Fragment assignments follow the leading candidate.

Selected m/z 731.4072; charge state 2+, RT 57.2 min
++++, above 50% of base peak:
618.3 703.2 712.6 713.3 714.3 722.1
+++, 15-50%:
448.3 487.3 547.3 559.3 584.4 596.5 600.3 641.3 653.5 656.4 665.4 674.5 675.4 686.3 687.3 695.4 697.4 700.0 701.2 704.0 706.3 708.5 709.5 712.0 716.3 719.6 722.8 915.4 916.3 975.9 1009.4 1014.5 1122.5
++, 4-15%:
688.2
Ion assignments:
448.3: y3 +LC[Carbamidomethyl]R
547.3: y4 +V
618.3: y5 +A
1009.4: y8 +DEF
1122.5: y9 +L
697.4: b6
915.4: b8 +FA
1014.5: b9 +V
600.3: y5-H2O
722.1: parent-H2O++
Putative peptide: LLILDEFAVLC[Carbamidomethyl]R [0.90]
Formula: C67H112N16O18S; Explained intensity: 28%; Bonds covered: 6 of 11; Observed mass: 1460.800 Da; Residues the ladder does not order: D5-E6, L10-R12

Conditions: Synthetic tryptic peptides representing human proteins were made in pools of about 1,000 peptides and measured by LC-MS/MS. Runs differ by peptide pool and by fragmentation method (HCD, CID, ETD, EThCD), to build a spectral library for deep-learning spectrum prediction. Experimental condition: run type: standard; material: synthetic tryptic peptide pool. Instrument: Orbitrap Fusion ETD; fragmentation: CID. MS2 resolution: low (0.5 m/z tolerance). Origin: chemical peptide synthesis.